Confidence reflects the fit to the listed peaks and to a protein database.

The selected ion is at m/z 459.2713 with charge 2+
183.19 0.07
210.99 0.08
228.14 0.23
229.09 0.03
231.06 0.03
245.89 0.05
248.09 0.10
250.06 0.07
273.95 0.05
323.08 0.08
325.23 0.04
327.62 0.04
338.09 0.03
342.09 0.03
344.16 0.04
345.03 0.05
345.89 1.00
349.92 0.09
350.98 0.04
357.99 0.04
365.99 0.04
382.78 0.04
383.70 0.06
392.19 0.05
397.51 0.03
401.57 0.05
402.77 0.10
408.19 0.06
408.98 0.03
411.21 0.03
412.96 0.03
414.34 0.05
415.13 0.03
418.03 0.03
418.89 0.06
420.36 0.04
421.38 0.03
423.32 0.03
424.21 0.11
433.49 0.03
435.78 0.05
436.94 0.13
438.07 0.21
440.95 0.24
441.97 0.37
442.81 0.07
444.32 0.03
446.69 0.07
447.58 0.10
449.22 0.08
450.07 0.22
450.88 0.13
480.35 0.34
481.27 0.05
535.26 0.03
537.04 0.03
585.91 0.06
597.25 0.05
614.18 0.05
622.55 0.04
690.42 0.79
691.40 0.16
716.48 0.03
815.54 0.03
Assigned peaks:
  480.35 y4+
  690.42 y6+ +PL
  345.89 y6++
  402.77 y7++ +N
  228.14 b2+ +LN
  325.23 b3+ +P
  438.07 b4+ +L
  535.26 b5+ +P
  420.36 b4-H2O+
  450.07 p-H2O++
  481.27 y4+ isotope
  691.40 y6+ isotope
Call: LNPLPHAR
Conf.: firm, 99%
Mods: none
Calculated monoisotopic mass: 916.5243 Da
Precursor error: +4.1 ppm
Bond coverage: 5 of 7
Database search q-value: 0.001
From protein: Aminopeptidase (Tb03.48K5.390, Q582Q6)
Location: 831-838
Protein's organism: Trypanosoma brucei

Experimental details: Species of origin: Trypanosoma brucei. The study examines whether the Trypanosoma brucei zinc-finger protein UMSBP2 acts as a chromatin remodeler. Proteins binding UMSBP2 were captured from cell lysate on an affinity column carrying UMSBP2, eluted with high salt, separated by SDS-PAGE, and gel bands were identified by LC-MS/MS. Conditions of this sample: material: cell lysate; treatment: affinity pull-down with TbUMSBP2 bait; extract: high-salt eluate, SDS-PAGE gel band, tryptic digest. The sample was digested using trypsin. Recorded with CID fragmentation (instrument: LTQ Orbitrap). Fragment masses are of low resolution, good to about 0.5 m/z.